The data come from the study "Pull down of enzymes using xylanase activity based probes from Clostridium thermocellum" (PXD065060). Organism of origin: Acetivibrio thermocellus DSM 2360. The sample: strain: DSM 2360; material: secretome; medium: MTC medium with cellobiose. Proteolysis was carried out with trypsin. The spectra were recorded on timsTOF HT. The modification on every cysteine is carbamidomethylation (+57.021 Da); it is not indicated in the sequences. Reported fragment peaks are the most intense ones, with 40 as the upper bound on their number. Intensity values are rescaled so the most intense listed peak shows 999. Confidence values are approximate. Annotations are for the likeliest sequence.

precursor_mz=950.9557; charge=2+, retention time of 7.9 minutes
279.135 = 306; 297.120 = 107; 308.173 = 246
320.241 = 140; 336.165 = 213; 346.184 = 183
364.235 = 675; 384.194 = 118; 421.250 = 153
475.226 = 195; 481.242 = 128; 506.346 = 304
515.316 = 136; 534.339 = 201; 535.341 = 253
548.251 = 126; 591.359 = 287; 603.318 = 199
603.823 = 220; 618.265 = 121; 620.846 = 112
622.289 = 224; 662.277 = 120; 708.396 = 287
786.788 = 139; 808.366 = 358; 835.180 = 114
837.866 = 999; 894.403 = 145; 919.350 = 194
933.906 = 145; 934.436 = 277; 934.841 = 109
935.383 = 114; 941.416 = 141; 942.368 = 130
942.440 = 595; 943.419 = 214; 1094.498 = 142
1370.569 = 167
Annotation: 346.184 -> y4 | 475.226 -> y5 | 622.289 -> y6 | 808.366 -> y7 | 837.866 -> y16^2 | 894.403 -> y17^2 | 364.235 -> b3 | 421.250 -> b4 | 534.339 -> b5 | 591.359 -> b6 | 618.265 -> y11-18^2 | 481.242 -> b10-17^2 | 506.346 -> a5 | 942.440 -> precursor-17^2 | 308.173 -> int LHG
Proposed peptides: {"LLHGIGGSENDWFEGGGR": 0.99}
Theoretical neutral mass: 1899.8864 Da | Share of listed intensity explained: 53% | Cleavages seen: 10 of 17 | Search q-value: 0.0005 | Source protein: Endo-1,4-beta-xylanase Z (xynZ, P10478) | Cleavage: one end was not made by the enzyme | Order taken from the database: G7-D11, G15-R18